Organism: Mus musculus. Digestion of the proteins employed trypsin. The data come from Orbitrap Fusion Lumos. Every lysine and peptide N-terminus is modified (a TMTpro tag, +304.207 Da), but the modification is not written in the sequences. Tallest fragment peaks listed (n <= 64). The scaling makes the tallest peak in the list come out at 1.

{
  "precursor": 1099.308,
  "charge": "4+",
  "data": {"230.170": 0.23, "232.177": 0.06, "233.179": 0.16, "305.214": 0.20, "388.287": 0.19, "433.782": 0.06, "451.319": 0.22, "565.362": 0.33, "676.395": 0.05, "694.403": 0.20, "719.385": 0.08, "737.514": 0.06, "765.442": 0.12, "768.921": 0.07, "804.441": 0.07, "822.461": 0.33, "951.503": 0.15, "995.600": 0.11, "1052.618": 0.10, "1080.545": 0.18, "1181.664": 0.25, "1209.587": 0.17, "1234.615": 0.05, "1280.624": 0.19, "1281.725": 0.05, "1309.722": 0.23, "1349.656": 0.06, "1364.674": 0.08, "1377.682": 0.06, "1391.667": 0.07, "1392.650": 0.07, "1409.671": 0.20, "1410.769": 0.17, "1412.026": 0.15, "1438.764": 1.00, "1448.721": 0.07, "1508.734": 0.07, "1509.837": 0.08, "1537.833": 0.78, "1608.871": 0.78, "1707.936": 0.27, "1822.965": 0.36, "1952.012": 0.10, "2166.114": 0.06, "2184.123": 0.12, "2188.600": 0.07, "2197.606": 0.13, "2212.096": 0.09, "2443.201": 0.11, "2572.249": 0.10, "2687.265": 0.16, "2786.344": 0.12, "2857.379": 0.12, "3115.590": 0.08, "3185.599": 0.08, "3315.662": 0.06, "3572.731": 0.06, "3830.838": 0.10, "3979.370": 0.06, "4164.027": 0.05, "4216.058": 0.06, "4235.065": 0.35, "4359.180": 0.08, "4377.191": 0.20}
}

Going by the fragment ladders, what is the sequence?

The precursor ion at m/z 1099.308 carries charge 4+, so its neutral mass is 4393.203 Da.

y series, C-terminal end first, starting from the mass of water plus a proton (19.018):
y1 451.319: +432.301 = K(+304.21)
y2 565.362: +114.043 = N
y3 694.403: +129.041 = E
y4 765.442: +71.039 = A
y5 822.461: +57.019 = G
y6 951.503: +129.042 = E
y7 1080.545: +129.042 = E
y8 1209.587: +129.042 = E
y9 1280.624: +71.037 = A
y10 1409.671: +129.047 = E
y11 1508.734: +99.063 = V
y 2184.123: +675.389 = a gap, not read here
y 2443.201: +259.078 = a gap, not read here
y 2572.249: +129.048 = E
y 2687.265: +115.016 = D
y 2786.344: +99.079 = V
y 2857.379: +71.035 = A
Whole peptide (MH+) minus the last y ion: 1536.83 = a gap, not read here

b series, reading in from the N-terminus, initial value a proton (1.007):
b1 737.514: +736.507 = K(+304.21) with the terminal +304.21
b3 995.600: +258.086 = perhaps E + E
b4 1052.618: +57.018 = G
b5 1181.664: +129.046 = E
b6 1309.722: +128.058 = Q
b7 1438.764: +129.042 = E
b8 1537.833: +99.069 = V
b9 1608.871: +71.038 = A
b10 1707.936: +99.065 = V
b11 1822.965: +115.029 = D
b12 1952.012: +129.047 = E

Together the steps give K<258.086>GEQEVAVDE<259.078><675.389>VEAEEEGAENK, with each open stretch written as its mass.

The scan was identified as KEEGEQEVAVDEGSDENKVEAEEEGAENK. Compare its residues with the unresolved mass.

The gap of 258.086 is EE, calculated 258.085.
The gap of 259.078 is GSD, calculated 259.080.
The gap of 675.389 is ENK(+304.21), calculated 675.388.
Calculated mass 4393.204 Da; observed 4393.203 Da.

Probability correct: 99%
Fragment matches: 305.214 cleaved tag; 433.782 b2^2+; 451.319 y1; 565.362 y2; 676.395 y3-H2O; 694.403 y3; 737.514 b1; 765.442 y4; 822.461 y5; 951.503 y6; 995.600 b3; 1052.618 b4; 1080.545 y7; 1181.664 b5; 1209.587 y8; 1280.624 y9; 1281.725 a6; 1309.722 b6; 1391.667 y10-H2O; 1392.650 y10-NH3; 1409.671 y10; 1410.769 a7; 1438.764 b7; 1508.734 y11; 1509.837 a8; 1537.833 b8; 1608.871 b9; 1707.936 b10; 1822.965 b11; 1952.012 b12; 2166.114 y14-H2O; 2184.123 y14; 2197.606 prec^2+; 2443.201 y17; 2572.249 y18; 2687.265 y19; 2786.344 y20; 2857.379 y21; 3185.599 b21; 3572.731 b24